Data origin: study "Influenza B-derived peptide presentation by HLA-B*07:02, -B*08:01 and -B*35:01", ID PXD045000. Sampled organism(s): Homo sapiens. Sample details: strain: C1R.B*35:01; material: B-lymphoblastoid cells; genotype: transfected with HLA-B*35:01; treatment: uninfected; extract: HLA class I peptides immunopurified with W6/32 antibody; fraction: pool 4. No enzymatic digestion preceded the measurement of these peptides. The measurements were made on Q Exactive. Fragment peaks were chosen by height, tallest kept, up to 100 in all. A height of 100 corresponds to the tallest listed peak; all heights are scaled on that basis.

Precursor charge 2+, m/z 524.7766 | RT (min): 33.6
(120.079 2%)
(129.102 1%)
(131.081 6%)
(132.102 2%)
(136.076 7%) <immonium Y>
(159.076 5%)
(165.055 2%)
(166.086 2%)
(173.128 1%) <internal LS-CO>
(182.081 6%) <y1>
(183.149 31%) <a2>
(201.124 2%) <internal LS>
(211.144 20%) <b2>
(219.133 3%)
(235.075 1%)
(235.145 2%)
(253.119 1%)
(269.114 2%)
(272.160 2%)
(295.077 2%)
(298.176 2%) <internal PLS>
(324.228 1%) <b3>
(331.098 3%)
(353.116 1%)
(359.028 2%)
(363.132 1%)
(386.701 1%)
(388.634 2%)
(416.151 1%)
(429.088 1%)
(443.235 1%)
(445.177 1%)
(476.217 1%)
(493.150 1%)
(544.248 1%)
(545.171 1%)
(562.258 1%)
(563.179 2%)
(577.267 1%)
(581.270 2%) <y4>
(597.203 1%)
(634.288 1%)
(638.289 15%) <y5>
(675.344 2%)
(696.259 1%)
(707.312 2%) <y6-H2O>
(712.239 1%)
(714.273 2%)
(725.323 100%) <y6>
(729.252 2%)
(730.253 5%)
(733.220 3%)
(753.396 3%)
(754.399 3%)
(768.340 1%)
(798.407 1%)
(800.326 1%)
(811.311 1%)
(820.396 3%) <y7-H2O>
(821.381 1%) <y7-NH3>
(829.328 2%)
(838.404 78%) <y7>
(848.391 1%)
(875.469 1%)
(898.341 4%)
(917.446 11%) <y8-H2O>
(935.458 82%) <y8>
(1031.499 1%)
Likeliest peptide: LPLSGNREY
Assignment confidence: 99%
PTMs: none | Matched intensity: 79% | Bonds covered: 6 of 8 | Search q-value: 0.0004 | Source protein: Dual E2 ubiquitin-conjugating enzyme/E3 ubiquitin-protein ligase BIRC6 (BIRC6, Q9NR09) | Protein positions: 2932-2940 | Species: Homo sapiens | Measured neutral mass: 1047.539 Da